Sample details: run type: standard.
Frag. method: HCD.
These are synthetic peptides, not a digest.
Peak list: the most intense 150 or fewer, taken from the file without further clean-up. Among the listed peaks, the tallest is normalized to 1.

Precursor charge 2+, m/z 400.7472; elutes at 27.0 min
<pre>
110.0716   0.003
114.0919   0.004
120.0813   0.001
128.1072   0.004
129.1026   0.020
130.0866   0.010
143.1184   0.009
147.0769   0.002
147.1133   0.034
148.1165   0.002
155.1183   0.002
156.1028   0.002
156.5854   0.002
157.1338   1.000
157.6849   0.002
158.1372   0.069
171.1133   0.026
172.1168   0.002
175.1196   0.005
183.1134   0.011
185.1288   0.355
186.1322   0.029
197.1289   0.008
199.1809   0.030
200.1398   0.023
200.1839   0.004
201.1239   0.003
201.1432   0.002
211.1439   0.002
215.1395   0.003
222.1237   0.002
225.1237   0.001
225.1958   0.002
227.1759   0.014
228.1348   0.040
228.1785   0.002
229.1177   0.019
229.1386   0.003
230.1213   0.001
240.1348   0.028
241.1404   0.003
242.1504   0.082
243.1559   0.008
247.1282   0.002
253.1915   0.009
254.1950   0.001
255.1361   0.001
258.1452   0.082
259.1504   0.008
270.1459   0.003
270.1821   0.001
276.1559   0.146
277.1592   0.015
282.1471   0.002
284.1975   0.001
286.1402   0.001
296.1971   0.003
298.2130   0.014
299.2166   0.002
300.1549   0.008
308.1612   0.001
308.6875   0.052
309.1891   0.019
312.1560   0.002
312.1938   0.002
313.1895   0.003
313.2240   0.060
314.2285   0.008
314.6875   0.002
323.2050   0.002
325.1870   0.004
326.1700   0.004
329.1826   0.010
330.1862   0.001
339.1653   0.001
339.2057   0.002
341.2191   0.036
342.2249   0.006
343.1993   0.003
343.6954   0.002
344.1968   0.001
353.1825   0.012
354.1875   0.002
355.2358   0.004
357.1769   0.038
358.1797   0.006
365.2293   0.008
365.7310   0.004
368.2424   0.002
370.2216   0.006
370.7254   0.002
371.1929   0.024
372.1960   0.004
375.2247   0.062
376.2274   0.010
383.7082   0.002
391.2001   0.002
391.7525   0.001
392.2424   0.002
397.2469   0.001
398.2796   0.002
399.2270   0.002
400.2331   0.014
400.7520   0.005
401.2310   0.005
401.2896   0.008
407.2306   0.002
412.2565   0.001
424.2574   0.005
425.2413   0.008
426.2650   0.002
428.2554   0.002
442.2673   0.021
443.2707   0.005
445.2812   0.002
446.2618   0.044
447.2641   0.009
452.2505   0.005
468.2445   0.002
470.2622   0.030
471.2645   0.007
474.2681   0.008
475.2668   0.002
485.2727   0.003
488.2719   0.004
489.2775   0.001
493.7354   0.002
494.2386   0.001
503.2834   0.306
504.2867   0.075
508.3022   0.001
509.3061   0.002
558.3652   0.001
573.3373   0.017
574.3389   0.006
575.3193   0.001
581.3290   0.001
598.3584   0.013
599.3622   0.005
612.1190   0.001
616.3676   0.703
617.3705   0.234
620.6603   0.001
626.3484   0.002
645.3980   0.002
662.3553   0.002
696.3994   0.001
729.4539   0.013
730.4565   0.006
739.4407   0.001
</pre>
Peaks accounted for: y1 +K (147.1133); y2 +E (276.1559); y3 +V (375.2247); y4 +A (446.2618); y5 +G (503.2834); y6 +L (616.3676); y6++ (308.6875); y7 +I (729.4539); y7++ (365.2293); b2 +AI (185.1288); b3 +L (298.2130); b4 +G (355.2358); y1-H2O (129.1026); y1-NH3 (130.0866); y2-H2O (258.1452); y4-H2O (428.2554); y5-H2O (485.2727); y6-H2O (598.3584); a2 (157.1338); int LG-CO (143.1184); int LG (171.1133); int IL-CO (199.1809); int VE-CO (201.1239); int IL (227.1759); int GAV (228.1348); int VE (229.1177); int LGA (242.1504); int AVE-H2O (282.1471); int ILG (284.1975); int AVE (300.1549); int LGAV (341.2191); int GAVE (357.1769); y1 13C (148.1165); a2 13C (158.1372); int LG 13C (172.1168); b2 13C (186.1322); int IL-CO 13C (200.1839); int IL 13C (228.1785); int GAV 13C (229.1386); int VE 13C (230.1213); int LGA 13C (243.1559); y2-H2O 13C (259.1504); y2 13C (277.1592); b3 13C (299.2166); y6++ 13C (309.1891); int LGAV 13C (342.2249); int GAVE 13C (358.1797); y7++ 13C (365.7310); y3 13C (376.2274); y4 13C (447.2641); y5 13C (504.2867); y6-H2O 13C (599.3622); y6 13C (617.3705); y7 13C (730.4565)
First choice: AILGAVEK (0.99)
Calculated monoisotopic mass: 799.4804 Da | Error: -0.6 ppm | Intensity explained: 88%